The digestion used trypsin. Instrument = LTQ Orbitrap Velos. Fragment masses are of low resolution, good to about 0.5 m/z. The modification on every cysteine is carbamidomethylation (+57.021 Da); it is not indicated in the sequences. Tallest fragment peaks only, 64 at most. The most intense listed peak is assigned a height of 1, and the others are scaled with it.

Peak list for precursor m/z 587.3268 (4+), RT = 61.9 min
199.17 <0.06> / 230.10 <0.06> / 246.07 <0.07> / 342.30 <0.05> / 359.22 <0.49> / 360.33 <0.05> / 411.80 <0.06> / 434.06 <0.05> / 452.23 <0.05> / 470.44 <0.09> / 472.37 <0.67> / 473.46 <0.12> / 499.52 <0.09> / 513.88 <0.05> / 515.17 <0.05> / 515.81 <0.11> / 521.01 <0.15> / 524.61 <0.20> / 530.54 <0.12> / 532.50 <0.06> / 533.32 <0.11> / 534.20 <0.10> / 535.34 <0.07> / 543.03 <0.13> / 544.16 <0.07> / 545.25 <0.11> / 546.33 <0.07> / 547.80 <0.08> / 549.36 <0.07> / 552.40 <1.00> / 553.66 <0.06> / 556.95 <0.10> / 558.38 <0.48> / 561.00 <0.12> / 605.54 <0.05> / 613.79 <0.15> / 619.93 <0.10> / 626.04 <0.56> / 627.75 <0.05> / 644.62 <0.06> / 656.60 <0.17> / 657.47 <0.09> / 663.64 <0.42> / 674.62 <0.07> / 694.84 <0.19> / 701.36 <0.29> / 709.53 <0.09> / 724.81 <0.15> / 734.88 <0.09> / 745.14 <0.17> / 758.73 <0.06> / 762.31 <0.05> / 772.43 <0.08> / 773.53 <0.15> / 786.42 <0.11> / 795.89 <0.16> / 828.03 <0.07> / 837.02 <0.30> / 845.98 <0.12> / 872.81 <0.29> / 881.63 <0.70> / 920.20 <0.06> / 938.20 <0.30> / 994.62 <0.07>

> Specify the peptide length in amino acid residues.
Number of residues: 23.

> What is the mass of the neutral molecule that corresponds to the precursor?
Mass (neutral) 2345.278 Da, computed as (m/z − 1.00728) × 4.

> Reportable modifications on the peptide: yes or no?
No, nothing to report.

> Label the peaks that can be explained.
246.07 → y2
359.22 → y3
656.60 → y6
694.84 → y14^2
521.01 → y16^3
230.10 → b2
709.53 → b14^2
745.14 → b15^2
795.89 → b16^2
845.98 → b17^2
881.63 → b18^2
994.62 → b20^2
663.64 → b20^3
342.30 → y3-NH3
786.42 → b16-H2O^2
837.02 → b17-H2O^2
472.37 → y4 or b4
626.04 → y19^3 or b19^3
938.20 → y19^2 or b19^2
360.33 → y3 iso1
657.47 → y6 iso1

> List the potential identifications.
TKIEVSEDGTKASAATTAILIAR (secure)